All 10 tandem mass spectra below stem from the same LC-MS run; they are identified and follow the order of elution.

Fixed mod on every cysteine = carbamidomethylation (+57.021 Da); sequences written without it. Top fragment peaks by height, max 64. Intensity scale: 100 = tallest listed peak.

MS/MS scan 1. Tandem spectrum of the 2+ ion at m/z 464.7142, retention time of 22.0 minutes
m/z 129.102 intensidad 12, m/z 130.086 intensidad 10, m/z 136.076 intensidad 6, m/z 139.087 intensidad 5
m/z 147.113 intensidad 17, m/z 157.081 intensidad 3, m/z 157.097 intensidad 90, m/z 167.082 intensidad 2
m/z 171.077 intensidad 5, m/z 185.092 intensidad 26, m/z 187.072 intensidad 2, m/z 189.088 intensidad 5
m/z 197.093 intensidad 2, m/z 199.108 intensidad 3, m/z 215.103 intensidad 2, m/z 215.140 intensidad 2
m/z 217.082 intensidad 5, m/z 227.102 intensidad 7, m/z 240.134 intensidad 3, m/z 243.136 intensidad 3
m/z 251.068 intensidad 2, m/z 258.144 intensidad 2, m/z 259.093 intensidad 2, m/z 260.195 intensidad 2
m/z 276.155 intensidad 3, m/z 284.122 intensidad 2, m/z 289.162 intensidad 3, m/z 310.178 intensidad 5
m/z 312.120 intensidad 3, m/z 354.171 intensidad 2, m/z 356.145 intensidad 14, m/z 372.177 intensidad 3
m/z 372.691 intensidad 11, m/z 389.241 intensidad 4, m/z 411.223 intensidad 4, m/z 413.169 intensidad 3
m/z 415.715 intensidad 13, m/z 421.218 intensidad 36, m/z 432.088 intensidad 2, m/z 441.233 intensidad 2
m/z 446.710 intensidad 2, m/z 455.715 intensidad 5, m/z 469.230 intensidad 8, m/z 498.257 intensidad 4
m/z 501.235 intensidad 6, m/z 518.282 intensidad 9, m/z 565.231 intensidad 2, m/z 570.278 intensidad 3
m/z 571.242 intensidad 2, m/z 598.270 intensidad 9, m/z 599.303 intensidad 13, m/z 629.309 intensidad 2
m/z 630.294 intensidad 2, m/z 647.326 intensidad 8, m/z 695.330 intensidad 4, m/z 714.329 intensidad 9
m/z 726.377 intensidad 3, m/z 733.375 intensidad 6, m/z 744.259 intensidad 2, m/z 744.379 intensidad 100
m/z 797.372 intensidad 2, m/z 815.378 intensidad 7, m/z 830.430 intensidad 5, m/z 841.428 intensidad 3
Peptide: (+42.01)-ATDTSTYK (confidence 0.99)
Error: -5.1 ppm
Explained intensity: 19%
Organism: Aspergillus oryzae
Matched peaks:
- y1, 147.113
- y2, 310.178
- y3, 411.223
- y4, 498.257
- y5, 599.303
- y6, 714.329
- y7, 815.378
- b2, 215.103
- y1-H2O, 129.102
- y1-NH3, 130.086
- y7-H2O, 797.372
- b2-H2O, 197.093
- b3-H2O, 312.120
- b4-H2O, 413.169
- precursor-H2O(2+), 455.715
- imm(Y), 136.076

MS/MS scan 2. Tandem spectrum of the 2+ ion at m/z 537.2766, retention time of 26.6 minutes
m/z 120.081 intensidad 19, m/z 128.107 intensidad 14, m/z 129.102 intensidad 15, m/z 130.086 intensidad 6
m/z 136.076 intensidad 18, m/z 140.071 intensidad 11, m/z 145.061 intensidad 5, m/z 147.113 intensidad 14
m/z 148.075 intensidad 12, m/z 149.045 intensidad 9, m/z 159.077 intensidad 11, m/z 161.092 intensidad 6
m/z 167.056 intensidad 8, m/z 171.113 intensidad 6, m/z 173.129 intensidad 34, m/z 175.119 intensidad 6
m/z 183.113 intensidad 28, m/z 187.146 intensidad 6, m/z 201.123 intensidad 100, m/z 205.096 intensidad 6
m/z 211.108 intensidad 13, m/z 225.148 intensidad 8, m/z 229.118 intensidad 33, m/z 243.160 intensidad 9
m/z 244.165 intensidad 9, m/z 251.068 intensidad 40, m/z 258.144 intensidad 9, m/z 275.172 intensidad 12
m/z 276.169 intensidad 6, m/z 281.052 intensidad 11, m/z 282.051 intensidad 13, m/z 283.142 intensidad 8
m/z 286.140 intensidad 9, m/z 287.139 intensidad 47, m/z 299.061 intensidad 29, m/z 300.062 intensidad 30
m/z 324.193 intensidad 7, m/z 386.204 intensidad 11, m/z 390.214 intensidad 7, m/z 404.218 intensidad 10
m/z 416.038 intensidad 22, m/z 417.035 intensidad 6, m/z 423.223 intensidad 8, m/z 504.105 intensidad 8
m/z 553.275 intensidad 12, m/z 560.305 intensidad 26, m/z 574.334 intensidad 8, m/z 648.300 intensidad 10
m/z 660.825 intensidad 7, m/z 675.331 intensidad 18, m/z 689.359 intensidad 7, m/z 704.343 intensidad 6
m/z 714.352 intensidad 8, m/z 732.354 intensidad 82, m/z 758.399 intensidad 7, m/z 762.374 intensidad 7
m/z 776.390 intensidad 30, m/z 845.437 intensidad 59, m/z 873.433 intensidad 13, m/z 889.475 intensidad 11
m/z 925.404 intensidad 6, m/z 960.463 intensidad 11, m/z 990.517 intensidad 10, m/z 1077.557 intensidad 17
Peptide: EVLGDGVEQK (confidence 0.99)
Error: -1.3 ppm
Explained intensity: 41%
Organism: Aspergillus oryzae
Matched peaks:
- y1, 147.113
- y2, 275.172
- y3, 404.218
- y5, 560.305
- y6, 675.331
- y7, 732.354
- y8, 845.437
- y8(2+), 423.223
- b2, 229.118
- y1-H2O, 129.102
- y1-NH3, 130.086
- y2-NH3, 258.144
- y3-H2O, 386.204
- b2-H2O, 211.108
- b3-H2O, 324.193
- a2, 201.123
- int LGD, 286.140

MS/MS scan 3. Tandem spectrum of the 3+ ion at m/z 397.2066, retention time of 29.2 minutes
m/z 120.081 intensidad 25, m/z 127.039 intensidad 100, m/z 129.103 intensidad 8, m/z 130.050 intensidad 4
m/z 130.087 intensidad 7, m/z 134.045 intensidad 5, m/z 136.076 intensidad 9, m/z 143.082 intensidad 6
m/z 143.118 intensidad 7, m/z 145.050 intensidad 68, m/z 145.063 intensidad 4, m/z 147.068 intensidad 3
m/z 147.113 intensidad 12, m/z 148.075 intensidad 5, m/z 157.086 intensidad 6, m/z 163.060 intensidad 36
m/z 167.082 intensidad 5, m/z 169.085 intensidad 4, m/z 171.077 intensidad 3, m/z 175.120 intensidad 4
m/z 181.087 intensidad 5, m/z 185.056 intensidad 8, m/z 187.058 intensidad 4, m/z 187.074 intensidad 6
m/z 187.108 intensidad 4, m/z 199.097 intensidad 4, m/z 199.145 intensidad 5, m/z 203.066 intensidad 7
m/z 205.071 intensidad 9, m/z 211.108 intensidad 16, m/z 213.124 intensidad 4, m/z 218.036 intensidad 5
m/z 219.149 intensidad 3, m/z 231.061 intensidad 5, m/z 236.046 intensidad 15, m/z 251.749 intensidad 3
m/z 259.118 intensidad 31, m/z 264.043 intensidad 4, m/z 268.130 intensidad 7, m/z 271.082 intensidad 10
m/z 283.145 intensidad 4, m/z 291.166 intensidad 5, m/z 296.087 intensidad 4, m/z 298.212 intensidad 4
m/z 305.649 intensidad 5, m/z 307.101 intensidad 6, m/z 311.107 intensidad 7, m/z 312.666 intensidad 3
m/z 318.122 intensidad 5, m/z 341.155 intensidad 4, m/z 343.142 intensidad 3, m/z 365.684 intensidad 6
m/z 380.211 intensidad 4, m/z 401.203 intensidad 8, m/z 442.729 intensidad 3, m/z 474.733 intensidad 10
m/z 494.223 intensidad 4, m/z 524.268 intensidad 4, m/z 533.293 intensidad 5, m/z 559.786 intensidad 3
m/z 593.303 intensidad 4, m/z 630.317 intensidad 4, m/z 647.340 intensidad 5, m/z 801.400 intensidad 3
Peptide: AAVFAHVEM(+15.99)AK (confidence 0.99)
Error: +1.5 ppm
Explained intensity: 17%
Organism: Aspergillus oryzae
Matched peaks:
- y1, 147.113
- y4, 494.223
- y5, 593.303
- y6(2+), 365.684
- y7, 801.400
- y7(2+), 401.203
- y8(2+), 474.733
- y9(2+), 524.268
- y10(2+), 559.786
- b2, 143.082
- y1-H2O, 129.103
- y1-NH3, 130.087
- imm(F), 120.081

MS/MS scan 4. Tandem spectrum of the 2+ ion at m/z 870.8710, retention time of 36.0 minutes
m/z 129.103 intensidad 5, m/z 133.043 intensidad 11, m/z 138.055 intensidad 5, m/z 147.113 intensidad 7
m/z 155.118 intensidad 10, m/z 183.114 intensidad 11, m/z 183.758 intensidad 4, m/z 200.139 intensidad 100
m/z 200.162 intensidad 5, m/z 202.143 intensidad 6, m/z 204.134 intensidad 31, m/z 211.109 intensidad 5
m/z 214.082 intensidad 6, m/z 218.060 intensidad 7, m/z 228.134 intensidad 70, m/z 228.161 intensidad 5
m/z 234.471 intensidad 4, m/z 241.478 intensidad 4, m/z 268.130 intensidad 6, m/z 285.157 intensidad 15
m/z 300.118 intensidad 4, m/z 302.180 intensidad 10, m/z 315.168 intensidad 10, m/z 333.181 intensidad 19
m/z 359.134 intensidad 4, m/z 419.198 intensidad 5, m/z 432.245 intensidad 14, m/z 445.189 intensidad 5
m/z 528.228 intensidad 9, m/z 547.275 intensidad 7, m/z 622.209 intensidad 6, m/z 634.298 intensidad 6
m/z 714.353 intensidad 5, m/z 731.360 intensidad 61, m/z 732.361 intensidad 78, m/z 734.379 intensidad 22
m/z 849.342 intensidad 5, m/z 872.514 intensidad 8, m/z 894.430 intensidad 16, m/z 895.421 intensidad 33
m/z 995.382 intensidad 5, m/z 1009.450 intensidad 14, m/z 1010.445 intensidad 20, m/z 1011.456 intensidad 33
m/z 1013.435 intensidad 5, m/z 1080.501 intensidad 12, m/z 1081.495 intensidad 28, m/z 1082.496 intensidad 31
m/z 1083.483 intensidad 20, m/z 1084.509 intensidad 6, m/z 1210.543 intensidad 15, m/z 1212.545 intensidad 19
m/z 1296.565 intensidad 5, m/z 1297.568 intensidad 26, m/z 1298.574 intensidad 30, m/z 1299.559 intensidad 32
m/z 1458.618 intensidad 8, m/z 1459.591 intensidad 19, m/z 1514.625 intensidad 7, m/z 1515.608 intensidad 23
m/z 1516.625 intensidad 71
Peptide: NLGCSEADYPSDVEGK (confidence 0.99)
Error: -2.0 ppm
Explained intensity: 40%
Organism: Aspergillus oryzae
Matched peaks:
- y1, 147.113
- y2, 204.134
- y3, 333.181
- y4, 432.245
- y5, 547.275
- y6, 634.298
- y7, 731.360
- y8, 894.430
- y9, 1009.450
- y10, 1080.501
- y12, 1296.565
- b2, 228.134
- b3, 285.157
- b4, 445.189
- y1-H2O, 129.103
- y3-H2O, 315.168
- b2-NH3, 211.109
- b3-NH3, 268.130
- a2, 200.139
- int PSD, 300.118
- int PSDVE, 528.228
- imm(C(cam)), 133.043

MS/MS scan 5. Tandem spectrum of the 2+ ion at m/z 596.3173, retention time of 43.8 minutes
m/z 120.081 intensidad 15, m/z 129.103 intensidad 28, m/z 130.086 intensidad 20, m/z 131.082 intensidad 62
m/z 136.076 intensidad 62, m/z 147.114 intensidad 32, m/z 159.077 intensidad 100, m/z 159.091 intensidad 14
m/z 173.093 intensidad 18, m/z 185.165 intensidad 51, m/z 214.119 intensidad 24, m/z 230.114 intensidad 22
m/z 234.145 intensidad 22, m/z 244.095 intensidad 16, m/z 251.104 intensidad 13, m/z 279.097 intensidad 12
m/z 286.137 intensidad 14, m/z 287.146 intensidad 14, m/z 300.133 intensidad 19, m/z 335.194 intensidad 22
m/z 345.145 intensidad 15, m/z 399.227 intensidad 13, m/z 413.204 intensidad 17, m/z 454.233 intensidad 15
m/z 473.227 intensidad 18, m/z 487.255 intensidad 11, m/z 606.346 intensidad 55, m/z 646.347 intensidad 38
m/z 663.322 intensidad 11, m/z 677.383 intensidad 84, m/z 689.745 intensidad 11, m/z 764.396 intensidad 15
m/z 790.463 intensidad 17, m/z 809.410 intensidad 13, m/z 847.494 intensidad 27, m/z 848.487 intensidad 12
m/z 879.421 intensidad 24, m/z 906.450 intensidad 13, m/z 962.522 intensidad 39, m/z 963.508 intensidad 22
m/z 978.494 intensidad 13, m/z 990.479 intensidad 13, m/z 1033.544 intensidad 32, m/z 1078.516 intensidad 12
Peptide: SAADGLASAITSK (confidence 0.90)
Error: +4.8 ppm
Explained intensity: 53%
Organism: Aspergillus oryzae
Matched peaks:
- y1, 147.114
- y2, 234.145
- y3, 335.194
- y6, 606.346
- y7, 677.383
- y8, 790.463
- y9, 847.494
- y10, 962.522
- y11, 1033.544
- b2, 159.077
- b3, 230.114
- b4, 345.145
- y1-H2O, 129.103
- y1-NH3, 130.086
- a2, 131.082
- int ADG, 244.095

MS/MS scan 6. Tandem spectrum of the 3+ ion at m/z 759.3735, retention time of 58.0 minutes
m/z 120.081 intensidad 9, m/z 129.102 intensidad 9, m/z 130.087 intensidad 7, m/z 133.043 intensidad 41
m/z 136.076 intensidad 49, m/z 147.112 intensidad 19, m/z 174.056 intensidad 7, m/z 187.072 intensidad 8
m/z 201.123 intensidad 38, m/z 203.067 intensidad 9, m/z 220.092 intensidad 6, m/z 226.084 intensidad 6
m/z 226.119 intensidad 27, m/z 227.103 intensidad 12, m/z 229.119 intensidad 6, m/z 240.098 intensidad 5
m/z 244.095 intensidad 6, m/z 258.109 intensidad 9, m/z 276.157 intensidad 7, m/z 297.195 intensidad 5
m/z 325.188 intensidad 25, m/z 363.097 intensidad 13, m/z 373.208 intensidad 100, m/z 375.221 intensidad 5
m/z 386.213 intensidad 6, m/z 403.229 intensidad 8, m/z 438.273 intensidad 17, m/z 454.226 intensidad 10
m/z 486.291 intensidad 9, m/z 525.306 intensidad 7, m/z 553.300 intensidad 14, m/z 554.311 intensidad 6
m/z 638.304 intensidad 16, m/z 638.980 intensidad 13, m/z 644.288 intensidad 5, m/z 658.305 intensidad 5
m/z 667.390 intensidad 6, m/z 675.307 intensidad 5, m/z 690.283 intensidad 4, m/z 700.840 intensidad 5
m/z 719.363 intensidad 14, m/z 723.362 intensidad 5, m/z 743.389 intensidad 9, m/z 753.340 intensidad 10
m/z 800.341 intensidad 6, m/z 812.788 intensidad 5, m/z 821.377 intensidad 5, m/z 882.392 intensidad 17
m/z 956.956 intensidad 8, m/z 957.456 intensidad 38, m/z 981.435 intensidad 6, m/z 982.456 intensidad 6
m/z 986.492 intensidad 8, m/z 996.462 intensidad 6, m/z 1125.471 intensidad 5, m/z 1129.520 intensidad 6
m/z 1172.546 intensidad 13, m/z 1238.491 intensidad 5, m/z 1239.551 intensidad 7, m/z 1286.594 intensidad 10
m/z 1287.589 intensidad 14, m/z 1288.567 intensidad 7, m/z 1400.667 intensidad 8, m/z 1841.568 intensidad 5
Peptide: DLPQVISTSYGENEQEIPEK (confidence 0.90)
Error: +5.7 ppm
Explained intensity: 45%
Organism: Aspergillus oryzae
Matched peaks:
- y1, 147.112
- y2, 276.157
- y3, 373.208
- y4, 486.291
- y6, 743.389
- y8, 986.492
- y10, 1172.546
- b2, 229.119
- b4, 454.226
- b5, 553.300
- y1-H2O, 129.102
- y1-NH3, 130.087
- y13-H2O(2+), 753.340
- a2, 201.123
- a5, 525.306
- int PQV, 325.188
- int LPQV, 438.273
- imm(Y), 136.076

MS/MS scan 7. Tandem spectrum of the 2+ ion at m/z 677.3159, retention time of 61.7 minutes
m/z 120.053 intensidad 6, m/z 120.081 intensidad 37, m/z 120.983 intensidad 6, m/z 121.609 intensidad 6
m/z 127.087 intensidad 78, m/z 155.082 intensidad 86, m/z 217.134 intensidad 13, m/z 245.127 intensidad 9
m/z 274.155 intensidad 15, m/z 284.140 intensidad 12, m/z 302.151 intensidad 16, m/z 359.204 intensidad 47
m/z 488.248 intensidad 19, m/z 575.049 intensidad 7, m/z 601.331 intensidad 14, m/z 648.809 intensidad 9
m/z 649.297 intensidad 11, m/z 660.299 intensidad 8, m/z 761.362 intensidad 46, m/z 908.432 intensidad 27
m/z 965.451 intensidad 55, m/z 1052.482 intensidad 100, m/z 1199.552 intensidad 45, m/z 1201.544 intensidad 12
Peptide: GPFSGFCIEPSR (confidence 0.99)
Error: -0.8 ppm
Explained intensity: 90%
Organism: Aspergillus oryzae
Matched peaks:
- y3, 359.204
- y4, 488.248
- y5, 601.331
- y6, 761.362
- y7, 908.432
- y8, 965.451
- y9, 1052.482
- y10, 1199.552
- y11(2+), 648.809
- b2, 155.082
- b3, 302.151
- y2-NH3, 245.127
- b3-H2O, 284.140
- a2, 127.087
- a3, 274.155
- imm(F), 120.081

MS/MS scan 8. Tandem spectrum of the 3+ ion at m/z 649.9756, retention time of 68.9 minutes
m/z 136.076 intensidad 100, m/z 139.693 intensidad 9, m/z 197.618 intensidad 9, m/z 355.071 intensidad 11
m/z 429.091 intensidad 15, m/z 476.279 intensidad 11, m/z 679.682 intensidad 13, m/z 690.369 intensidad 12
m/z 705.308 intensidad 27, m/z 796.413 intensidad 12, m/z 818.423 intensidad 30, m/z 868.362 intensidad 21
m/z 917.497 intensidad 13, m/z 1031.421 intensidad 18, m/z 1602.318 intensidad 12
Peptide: HSFFADYYVQDVESLK (confidence 0.90)
Error: -0.0 ppm
Explained intensity: 74%
Organism: Aspergillus oryzae
Matched peaks:
- y4, 476.279
- y6, 690.369
- y7, 818.423
- y8, 917.497
- b6, 705.308
- b7, 868.362
- b8, 1031.421
- imm(Y), 136.076

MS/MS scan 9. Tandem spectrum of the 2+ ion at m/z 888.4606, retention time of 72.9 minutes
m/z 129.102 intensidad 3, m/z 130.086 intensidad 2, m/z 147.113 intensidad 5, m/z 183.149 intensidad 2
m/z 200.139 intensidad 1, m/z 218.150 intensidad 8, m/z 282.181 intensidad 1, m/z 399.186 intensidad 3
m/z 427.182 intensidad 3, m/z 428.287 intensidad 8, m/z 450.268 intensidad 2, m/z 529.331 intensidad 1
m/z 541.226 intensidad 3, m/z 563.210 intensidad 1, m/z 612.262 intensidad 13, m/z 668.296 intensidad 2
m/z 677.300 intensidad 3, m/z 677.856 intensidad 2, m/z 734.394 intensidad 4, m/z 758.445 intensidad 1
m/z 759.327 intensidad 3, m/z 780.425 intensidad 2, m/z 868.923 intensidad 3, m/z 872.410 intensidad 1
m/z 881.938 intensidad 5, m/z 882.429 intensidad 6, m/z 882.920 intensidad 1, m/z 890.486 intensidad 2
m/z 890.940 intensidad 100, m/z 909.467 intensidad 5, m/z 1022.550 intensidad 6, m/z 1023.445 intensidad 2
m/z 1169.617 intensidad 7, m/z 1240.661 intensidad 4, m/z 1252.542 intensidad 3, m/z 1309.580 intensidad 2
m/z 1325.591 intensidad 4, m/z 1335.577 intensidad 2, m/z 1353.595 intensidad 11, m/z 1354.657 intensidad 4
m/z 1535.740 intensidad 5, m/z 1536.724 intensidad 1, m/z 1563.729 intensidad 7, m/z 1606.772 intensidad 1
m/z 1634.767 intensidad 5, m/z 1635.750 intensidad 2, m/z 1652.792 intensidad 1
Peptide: QSDLNAFIETQTPIAK (confidence 0.90)
Error: -2.0 ppm
Explained intensity: 20%
Organism: Aspergillus oryzae
Matched peaks:
- y1, 147.113
- y2, 218.150
- y4, 428.287
- y5, 529.331
- y7, 758.445
- y1-H2O, 129.102
- y1-NH3, 130.086
- y2-H2O, 200.139
- b4-NH3, 427.182
- b5-NH3, 541.226
- b6-NH3, 612.262
- b7-NH3, 759.327
- b8-NH3, 872.410

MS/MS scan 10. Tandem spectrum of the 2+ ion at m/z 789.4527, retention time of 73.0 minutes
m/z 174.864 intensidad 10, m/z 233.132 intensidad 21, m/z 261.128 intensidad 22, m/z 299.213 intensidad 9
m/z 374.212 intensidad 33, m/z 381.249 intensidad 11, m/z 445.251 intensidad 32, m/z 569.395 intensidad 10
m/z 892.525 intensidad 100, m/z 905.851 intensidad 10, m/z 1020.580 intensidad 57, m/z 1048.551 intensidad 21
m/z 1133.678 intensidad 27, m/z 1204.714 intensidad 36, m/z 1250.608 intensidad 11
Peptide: M(+15.99)ILAIQPPEAILPR (confidence 0.90)
Error: -6.5 ppm
Explained intensity: 82%
Organism: Aspergillus oryzae
Matched peaks:
- y8, 892.525
- y9, 1020.580
- y10, 1133.678
- y11, 1204.714
- b2, 261.128
- b3, 374.212
- b4, 445.251
- b4-CH4SO, 381.249
- a2, 233.132

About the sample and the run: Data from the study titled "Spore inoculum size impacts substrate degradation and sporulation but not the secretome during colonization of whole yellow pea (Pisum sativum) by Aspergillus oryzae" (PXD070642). Species in the dataset: Lathyrus oleraceus and Aspergillus oryzae RIB40. Experimental condition: material: aqueous extract of colonized pea; time: 7 days; medium: whole yellow pea (solid-state fermentation). Protease used: trypsin. Spectra were acquired on Orbitrap Exploris 480.